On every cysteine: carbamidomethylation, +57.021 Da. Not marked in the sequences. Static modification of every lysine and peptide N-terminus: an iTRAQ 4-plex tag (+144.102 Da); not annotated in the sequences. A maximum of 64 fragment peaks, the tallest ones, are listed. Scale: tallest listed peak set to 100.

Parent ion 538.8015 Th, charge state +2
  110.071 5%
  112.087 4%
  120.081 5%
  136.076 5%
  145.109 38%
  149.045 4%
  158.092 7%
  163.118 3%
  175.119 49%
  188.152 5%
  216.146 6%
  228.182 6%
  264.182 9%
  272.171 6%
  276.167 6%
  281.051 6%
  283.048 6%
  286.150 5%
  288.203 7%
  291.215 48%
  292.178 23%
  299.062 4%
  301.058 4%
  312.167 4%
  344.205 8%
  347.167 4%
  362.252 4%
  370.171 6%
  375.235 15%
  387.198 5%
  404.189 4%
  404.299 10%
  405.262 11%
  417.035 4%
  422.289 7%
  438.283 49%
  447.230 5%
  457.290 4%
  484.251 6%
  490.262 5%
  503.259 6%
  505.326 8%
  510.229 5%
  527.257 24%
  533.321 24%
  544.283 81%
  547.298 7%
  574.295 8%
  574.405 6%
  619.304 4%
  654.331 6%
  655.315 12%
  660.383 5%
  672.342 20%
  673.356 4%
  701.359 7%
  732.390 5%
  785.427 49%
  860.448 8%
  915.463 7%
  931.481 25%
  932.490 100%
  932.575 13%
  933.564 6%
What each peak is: y1 175.119, y4 447.230, y5 544.283, y6 672.342, y7 785.427, b1 292.178, b2 405.262, b3 533.321, y1-NH3 158.092, y2-NH3 286.150, y5-NH3 527.257, y6-H2O 654.331, y6-NH3 655.315, a1 264.182, a3 505.326, int QPGS 370.171, R-NH3 immonium 112.087, F immonium 120.081, intact tag 145.109
Candidate: FLQPGSQR
Conf.: 0.99
Backbone bonds with an ion: 5 of 7; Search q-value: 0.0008

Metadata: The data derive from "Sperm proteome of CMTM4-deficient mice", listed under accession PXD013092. Sample from Mus musculus. The sample: material: sperm; itraq mix: Cmtm4 knockout and wild type. For digestion, trypsin was used. MS used: Q Exactive.